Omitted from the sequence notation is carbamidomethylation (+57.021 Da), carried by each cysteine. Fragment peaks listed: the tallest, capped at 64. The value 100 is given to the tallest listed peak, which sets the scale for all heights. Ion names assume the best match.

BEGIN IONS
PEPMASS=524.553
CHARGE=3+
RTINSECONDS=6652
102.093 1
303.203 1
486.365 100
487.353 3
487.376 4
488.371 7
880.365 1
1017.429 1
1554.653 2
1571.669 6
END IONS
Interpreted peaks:
880.365	y7
1017.429	y8
Interpretation: CGLSHHEECASER - 0.60; alternatively anything else - 0.40

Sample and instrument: The sample was obtained from Xenopus laevis. Digestion of the proteins employed trypsin.